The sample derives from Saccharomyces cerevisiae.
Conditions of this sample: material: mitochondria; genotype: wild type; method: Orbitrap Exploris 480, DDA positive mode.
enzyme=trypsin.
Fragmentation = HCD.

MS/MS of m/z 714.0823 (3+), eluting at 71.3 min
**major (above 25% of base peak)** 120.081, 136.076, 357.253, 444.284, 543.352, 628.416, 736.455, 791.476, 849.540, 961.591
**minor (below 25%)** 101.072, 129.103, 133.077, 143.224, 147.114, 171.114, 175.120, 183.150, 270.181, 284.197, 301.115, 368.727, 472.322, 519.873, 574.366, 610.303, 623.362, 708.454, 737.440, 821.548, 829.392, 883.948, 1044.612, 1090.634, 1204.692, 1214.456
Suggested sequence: QRPAGLLISNEGLYGVALLR [0.99]
PTMs: none
Formula: C96H162N28O27
Theoretical neutral mass: 2139.2164 Da
Protein: Iron-sulfur cluster assembly factor IBA57, mitochondrial (IBA57, P47158)
Residues: 431-450
Taxon: Saccharomyces cerevisiae
Neutral mass: 2139.225 Da
Peak identities: a1+ = 101.072; Imm-Y = 136.076; GL internal = 171.114; y1+ = 175.120; GLL internal = 284.197; NEG internal = 301.115; b7++ = 368.727; y4+ = 472.322; b6+ = 623.362; y6+ = 628.416; a7+ = 708.454; b7+ = 736.455; y7+ = 791.476; b8+ = 849.540; y9+ = 961.591; y10+ = 1090.634; y11+ = 1204.692